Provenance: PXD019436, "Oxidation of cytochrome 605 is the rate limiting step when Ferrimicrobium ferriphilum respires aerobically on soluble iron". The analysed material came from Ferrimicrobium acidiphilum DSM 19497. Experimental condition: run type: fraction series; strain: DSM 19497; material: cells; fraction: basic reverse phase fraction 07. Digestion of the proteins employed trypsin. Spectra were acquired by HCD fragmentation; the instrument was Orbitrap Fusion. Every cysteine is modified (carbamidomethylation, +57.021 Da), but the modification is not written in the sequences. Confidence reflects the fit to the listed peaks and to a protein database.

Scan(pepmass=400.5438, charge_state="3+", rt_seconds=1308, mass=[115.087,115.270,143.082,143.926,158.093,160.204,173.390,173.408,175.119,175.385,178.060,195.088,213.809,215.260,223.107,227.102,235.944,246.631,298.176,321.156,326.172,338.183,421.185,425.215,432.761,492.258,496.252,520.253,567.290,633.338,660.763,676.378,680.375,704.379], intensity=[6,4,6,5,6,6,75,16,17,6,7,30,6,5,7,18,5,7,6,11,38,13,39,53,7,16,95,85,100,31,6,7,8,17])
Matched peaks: 115.09 (internal-AA-CO); 143.08 (internal-AA); 158.09 (y1-NH3); 175.12 (y1); 195.09 (b2); 227.10 (internal-PE); 321.16 (y2-NH3); 326.17 (internal-PEV); 338.18 (y2); 421.19 (b4); 425.22 (y3); 492.26 (a5); 496.25 (y4); 520.25 (b5); 567.29 (y5); 633.34 (b6); 676.38 (a7); 680.38 (y6); 704.38 (b7)
Ranked matches:
1. GHPEVLAASYR (prob. 0.99)
Monoisotopic mass: 1198.6095 Da
Error: +0.1 ppm
Share of listed intensity explained: 78%
Bonds covered: 8 of 10
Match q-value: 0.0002